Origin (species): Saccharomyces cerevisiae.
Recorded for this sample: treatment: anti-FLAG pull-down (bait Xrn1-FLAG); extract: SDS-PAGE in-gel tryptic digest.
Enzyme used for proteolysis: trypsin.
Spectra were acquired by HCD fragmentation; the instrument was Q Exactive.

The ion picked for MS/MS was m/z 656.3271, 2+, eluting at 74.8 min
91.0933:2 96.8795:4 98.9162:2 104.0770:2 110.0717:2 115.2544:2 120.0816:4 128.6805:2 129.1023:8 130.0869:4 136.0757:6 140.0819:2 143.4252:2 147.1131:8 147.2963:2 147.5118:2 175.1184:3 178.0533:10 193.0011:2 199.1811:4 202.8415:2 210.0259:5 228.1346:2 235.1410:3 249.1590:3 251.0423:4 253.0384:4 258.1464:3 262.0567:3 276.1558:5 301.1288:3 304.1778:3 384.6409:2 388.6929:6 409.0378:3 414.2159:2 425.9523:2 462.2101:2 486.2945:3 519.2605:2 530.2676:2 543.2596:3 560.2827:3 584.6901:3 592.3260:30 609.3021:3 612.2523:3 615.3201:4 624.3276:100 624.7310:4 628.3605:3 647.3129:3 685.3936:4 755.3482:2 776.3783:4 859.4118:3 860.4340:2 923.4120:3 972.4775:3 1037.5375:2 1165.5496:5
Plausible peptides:
1) RFPEVM[Oxidation]M[Oxidation]LEK, firm
Modifications: oxidation on M6 and oxidation on M7 | Elemental formula: C57H94N14O17S2 | Theoretical neutral mass: 1310.6363 Da | Bond coverage: 5 of 9 | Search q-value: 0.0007 | Organism: Saccharomyces cerevisiae | Neutral mass: 1310.640 Da
Ions assigned:
91.0933 2 ?
96.8795 4 ?
98.9162 2 ?
104.0770 2 ?
110.0717 2 ?
115.2544 2 ?
120.0816 4 imm(F)
128.6805 2 ?
129.1023 8 y1-H2O
130.0869 4 y1-NH3
136.0757 6 ?
140.0819 2 ?
143.4252 2 ?
147.1131 8 y1
147.2963 2 ?
147.5118 2 ?
175.1184 3 ?
178.0533 10 ?
193.0011 2 ?
199.1811 4 ?
202.8415 2 ?
210.0259 5 ?
228.1346 2 ?
235.1410 3 ?
249.1590 3 ?
251.0423 4 ?
253.0384 4 ?
258.1464 3 y2-H2O
262.0567 3 ?
276.1558 5 y2
301.1288 3 ?
304.1778 3 b2
384.6409 2 ?
388.6929 6 b6²⁺
409.0378 3 ?
414.2159 2 ?
425.9523 2 ?
462.2101 2 b7²⁺
486.2945 3 ?
519.2605 2 ?
530.2676 2 ?
543.2596 3 ?
560.2827 3 ?
584.6901 3 ?
592.3260 30 ?
609.3021 3 ?
612.2523 3 ?
615.3201 4 ?
624.3276 100 precursor-CH4SO²⁺
624.7310 4 ?
628.3605 3 ?
647.3129 3 ?
685.3936 4 ?
755.3482 2 ?
776.3783 4 b6
859.4118 3 b7-CH4SO
860.4340 2 ?
923.4120 3 b7
972.4775 3 ?
1037.5375 2 ?
1165.5496 5 b9